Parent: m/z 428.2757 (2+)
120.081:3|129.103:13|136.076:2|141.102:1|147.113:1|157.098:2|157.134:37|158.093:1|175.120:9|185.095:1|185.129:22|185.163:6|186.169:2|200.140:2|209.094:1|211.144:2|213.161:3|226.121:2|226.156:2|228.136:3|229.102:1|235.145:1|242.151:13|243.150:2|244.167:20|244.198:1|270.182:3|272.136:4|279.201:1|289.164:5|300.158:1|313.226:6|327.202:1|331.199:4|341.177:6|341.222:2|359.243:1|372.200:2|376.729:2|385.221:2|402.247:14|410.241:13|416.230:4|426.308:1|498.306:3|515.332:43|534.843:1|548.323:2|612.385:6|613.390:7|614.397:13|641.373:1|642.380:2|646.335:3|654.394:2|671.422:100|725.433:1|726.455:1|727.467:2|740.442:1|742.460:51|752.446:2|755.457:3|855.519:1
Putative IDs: {"LAGVLLNR": "near certain"}
Formula: C38H70N12O10
Calculated monoisotopic mass: 854.5338 Da
Error: +3.6 ppm
Bonds covered: 7 of 7
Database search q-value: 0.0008
Neutral mass: 854.537 Da
Order not shown by the fragments: none
Assigned peaks: y1 at 175.12, y2 at 289.16, y3 at 402.25, y4 at 515.33, y5 at 614.40, y6 at 671.42, y7 at 742.46, b2 at 185.13, b3 at 242.15, b4 at 341.22, y1-NH3 at 158.09, y2-NH3 at 272.14, y3-NH3 at 385.22, y4-NH3 at 498.31, y6-NH3 at 654.39, y7-NH3 at 725.43, a2 at 157.13, a4 at 313.23, internal GV-CO at 129.10, internal GV at 157.10, internal LN-CO at 200.14, internal VL at 213.16, internal LN at 228.14, internal GVL at 270.18

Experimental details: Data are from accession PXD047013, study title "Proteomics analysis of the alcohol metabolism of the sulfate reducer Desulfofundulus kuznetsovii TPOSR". Sample source (organism): Desulfofundulus sp. TPOSR. Recorded for this sample: strain: TPOSR (DSM 110707); genome: GCF_011393055.1; material: cells; treatment: lactate (20 mM) as electron donor; time: mid-exponential phase. The protease here was trypsin. How were the spectra acquired? On Orbitrap Exploris 480, using HCD.